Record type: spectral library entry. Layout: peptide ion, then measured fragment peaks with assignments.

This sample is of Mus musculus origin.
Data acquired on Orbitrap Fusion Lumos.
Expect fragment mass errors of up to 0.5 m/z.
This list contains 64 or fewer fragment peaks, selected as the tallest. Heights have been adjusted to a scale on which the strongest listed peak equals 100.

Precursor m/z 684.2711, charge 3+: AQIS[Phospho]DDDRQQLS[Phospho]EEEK
129.1(25) "y1-18"
130.1(16)
136.0(46)
147.1(19) "y1"
152.1(28)
155.0(9)
166.1(16)
183.0(38) "b2-17"
197.2(13)
200.1(55) "b2"
215.1(11)
227.1(11)
240.1(20)
258.1(20)
272.1(16)
276.2(21) "y2"
341.1(15)
359.0(10)
387.2(15) "y3-18"
405.3(10) "y3"
422.4(9)
448.8(12)
460.2(11)
472.4(9)
509.3(14)
539.0(10)
564.6(22)
565.9(10)
571.4(12)
578.5(10)
583.8(15)
586.2(11)
589.8(23)
595.6(10)
603.2(14) "y5-98"
604.5(13)
607.3(15)
608.1(12)
612.4(14)
613.4(11)
617.6(10)
622.3(30)
634.6(12)
635.6(15)
640.1(11)
680.0(18)
716.3(11) "y6-98"
737.3(10)
746.4(17)
763.4(12)
772.0(56)
772.8(9)
785.4(11)
786.2(44) "y12^2"
787.2(11)
819.9(17)
821.1(10)
827.5(10)
828.6(100)
829.5(20)
837.6(11)
844.2(10)
883.6(11)
884.6(12)
Probability: 0.99

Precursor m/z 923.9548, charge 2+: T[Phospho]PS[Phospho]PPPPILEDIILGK
126.1(14)
129.1(48) "y1-18"
130.0(12)
147.1(23) "y1"
167.1(33)
177.1(15)
181.1(22) "b2-98"
186.1(12) "y2-18"
195.1(27)
204.2(100) "y2"
205.1(17)
250.1(57)
264.1(57)
265.0(13)
308.1(12)
317.2(53) "y3"
320.0(19)
347.2(23)
348.2(32) "b3-98"
358.1(23)
368.9(12)
421.2(19)
430.5(16) "y4"
502.4(12)
543.3(22) "y5"
555.6(21)
568.3(15)
604.5(89) "y11^2"
615.5(13)
647.4(16)
653.0(26) "y12^2"
665.3(37)
666.2(14)
681.1(12)
701.7(30) "y13^2"
744.4(16)
751.5(12)
762.3(20)
763.3(12)
778.2(23)
787.3(12) "y7"
849.3(22) "b8-98"
859.4(36)
860.4(17)
875.4(19)
891.5(21)
892.4(13)
900.4(15) "y8"
944.5(17)
972.4(33)
973.4(21)
988.5(26)
1004.5(17)
1057.4(14)
1085.5(34)
1108.5(25)
1110.6(22) "y10"
1111.7(19) "y10+i"
1207.6(68) "y11"
1208.7(31) "y11+i"
1304.7(28) "y12"
1305.6(16) "y12+i"
1401.8(14) "y13"
1402.7(13) "y13+i"
Probability: 0.99

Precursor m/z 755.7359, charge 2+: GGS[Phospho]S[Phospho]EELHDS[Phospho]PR
136.1(63)
137.0(9)
152.0(42)
153.2(6)
175.1(22) "y1"
184.2(7) "b3-98"
226.1(12)
227.1(7)
240.1(9)
253.0(10)
268.1(7)
272.1(100) "y2"
273.1(12)
297.1(10)
306.0(6)
310.1(6)
312.0(13)
330.1(20)
341.1(10) "y3-98"
364.0(6)
381.9(7)
397.1(11)
402.5(6)
409.1(8)
418.1(6)
429.2(6)
441.9(6)
456.1(28) "y4-98"
474.0(6)
475.1(6)
482.9(9) "y8-98^2"
487.1(7)
493.2(14)
517.3(20)
532.0(6) "y8^2"
542.6(13)
551.9(35)
553.9(10)
561.1(12)
578.2(8) "b5"
580.2(7)
582.3(7)
591.0(9)
593.3(15) "y5-98"
594.2(16)
596.2(9)
599.9(43)
600.9(32)
608.9(55)
618.2(10)
633.7(7)
649.0(12)
657.6(19)
658.3(7)
679.2(6) "a6"
691.2(11) "y5"
706.3(13) "y6-98"
707.1(8) "b6"
761.3(7)
804.4(10) "y6"
835.4(9) "y7-98"
927.2(6)
945.2(13)
946.2(11)
Probability: 0.99

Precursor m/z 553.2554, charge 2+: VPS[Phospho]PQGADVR
129.1(29)
136.1(79)
152.0(30)
167.0(28)
169.1(15) "a2"
171.1(15)
175.1(44) "y1"
226.1(24)
254.0(20)
265.2(21)
266.1(17)
274.1(100) "y2"
295.1(28)
305.2(16)
360.0(19)
363.1(15) "b4-98"
364.1(16) "b3"
371.9(33) "y7^2"
378.9(17)
388.4(16)
389.3(17) "y3"
390.1(18)
391.1(15)
394.0(16)
398.0(24)
402.8(21)
406.2(36) "y8-98^2"
409.1(26)
412.6(23)
415.2(17)
416.3(17)
423.2(16)
426.2(21)
428.0(15)
435.4(23)
439.3(24)
440.3(17)
447.5(16)
451.3(22)
452.4(17)
454.6(41)
455.3(55) "y8^2"
456.1(18)
464.1(18)
469.2(19)
473.4(15)
482.5(16)
485.0(15)
488.6(28)
494.3(15)
495.1(18)
496.3(15)
503.9(39)
504.8(18)
517.2(35) "y5"
518.8(30)
536.0(21)
538.1(16)
632.3(21)
645.3(16) "y6"
742.3(41) "y7"
743.3(20) "y7+i"
839.5(37)
840.3(18)
Probability: 0.99

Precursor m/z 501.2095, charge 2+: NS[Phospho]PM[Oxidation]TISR
129.1(20)
130.1(20)
136.1(100)
137.1(13)
147.1(16)
152.0(19)
153.0(9)
157.1(8) "y1-18"
167.1(22)
175.1(21) "y1"
184.1(15) "b2-98"
195.1(12)
226.2(8)
236.1(9)
245.1(9) "y2-17"
250.1(10)
262.1(21) "y2"
289.1(16)
303.2(11)
312.0(21)
314.1(8)
328.4(20)
330.0(16)
348.2(10)
351.0(10) "a3"
351.9(8)
359.2(8)
360.8(41) "y6^2"
363.1(15)
364.1(13)
368.3(16)
370.3(12)
373.3(10)
375.1(23) "y3"
376.1(14)
377.2(14)
382.0(9)
385.1(8)
394.1(12)
395.4(14)
397.9(32)
400.3(15)
403.0(27)
408.3(24)
409.0(10)
410.0(9)
411.9(10)
417.1(8)
420.3(9)
429.5(17)
435.3(8) "y7-18^2"
452.1(12)
452.7(8)
457.1(12)
458.2(18) "y4-18"
467.1(9)
476.3(54) "y4"
559.3(30)
560.3(9)
623.3(21) "y5"
656.3(24)
720.3(17) "y6"
753.3(13)
754.3(10)
Probability: 0.99